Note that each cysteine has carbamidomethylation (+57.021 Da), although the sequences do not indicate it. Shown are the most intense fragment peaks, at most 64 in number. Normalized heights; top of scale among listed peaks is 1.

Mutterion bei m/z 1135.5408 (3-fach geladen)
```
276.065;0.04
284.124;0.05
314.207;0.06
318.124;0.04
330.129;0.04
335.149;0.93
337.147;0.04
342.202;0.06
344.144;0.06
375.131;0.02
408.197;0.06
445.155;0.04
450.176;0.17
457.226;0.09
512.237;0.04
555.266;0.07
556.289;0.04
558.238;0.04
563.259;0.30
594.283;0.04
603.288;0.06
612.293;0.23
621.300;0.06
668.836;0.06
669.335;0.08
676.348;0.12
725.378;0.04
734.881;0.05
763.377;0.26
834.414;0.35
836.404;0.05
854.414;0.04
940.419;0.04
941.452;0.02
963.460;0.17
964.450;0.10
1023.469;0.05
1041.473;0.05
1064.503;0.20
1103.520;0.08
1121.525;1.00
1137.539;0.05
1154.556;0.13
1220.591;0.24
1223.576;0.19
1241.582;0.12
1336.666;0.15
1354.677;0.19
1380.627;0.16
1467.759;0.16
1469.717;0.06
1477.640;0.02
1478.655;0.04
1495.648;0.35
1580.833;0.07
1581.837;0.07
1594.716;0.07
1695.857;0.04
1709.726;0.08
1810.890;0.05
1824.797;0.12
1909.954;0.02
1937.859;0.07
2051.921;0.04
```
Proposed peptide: no confident match
Neutral mass: 3403.601 Da

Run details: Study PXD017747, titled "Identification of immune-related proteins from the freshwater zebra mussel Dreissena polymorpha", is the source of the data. This sample is of Dreissena polymorpha origin. Peptides were generated by digestion with trypsin. The instrument was Q Exactive HF.